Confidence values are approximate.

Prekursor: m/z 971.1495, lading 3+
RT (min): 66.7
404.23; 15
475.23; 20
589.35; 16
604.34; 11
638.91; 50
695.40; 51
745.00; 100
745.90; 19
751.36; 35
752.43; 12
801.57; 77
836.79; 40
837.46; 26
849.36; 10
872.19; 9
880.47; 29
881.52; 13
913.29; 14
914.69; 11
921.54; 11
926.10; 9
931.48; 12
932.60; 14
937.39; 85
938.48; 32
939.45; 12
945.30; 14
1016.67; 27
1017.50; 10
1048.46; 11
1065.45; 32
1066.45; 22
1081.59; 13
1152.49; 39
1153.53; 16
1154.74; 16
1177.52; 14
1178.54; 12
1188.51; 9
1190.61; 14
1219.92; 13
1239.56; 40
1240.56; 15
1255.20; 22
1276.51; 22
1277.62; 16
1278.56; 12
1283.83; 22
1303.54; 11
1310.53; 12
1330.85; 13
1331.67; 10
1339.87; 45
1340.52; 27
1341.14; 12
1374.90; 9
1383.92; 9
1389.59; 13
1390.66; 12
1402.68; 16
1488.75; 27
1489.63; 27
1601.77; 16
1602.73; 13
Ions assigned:
* 404.23 = y4
* 475.23 = y5
* 604.34 = y6
* 751.36 = y7
* 937.39 = y9
* 1065.45 = y10
* 1152.49 = y11
* 1239.56 = y12
* 1310.53 = y13
* 849.36 = b8
* 1177.52 = b12
* 1276.51 = b13
* 638.91 = b13++
* 1389.59 = b14
* 695.40 = b14++
* 1488.75 = b15
* 745.00 = b15++
* 1601.77 = b16
* 801.57 = b16++
* 836.79 = b17++
* 1016.67 = b21++
* 1339.87 = b27++
* 1048.46 = y10-NH3
* 880.47 = y8 or b18++
* 752.43 = y7 iso1
* 938.48 = y9 iso1
* 1066.45 = y10 iso1
* 1153.53 = y11 iso1
* 1178.54 = b12 iso1
* 1240.56 = y12 iso1
* 1277.62 = b13 iso1
* 1390.66 = b14 iso1
* 1489.63 = b15 iso1
* 1602.73 = b16 iso1
Best hit: NM(ox)ITGTSQADAAVLVIASSQGEFEAGISK
Confidence: near certain, 99%
Close rivals: -
Precursor mass error: -0.5 ppm
Explained intensity: 71%
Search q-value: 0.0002
Taxon: Trypanosoma cruzi
Precursor neutral mass: 2910.427 Da
Residues the ladder does not order: N1-Q8, A9-A12, G26-I27, S28-K29

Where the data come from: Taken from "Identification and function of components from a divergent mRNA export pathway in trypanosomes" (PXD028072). Material from Trypanosoma cruzi Dm28c was analysed. Recorded for this sample: strain: Dm28c; genotype: wild type. Proteolysis was carried out with trypsin. Which instrument? LTQ Orbitrap XL ETD. Fragment m/z values are accurate only to about 0.5.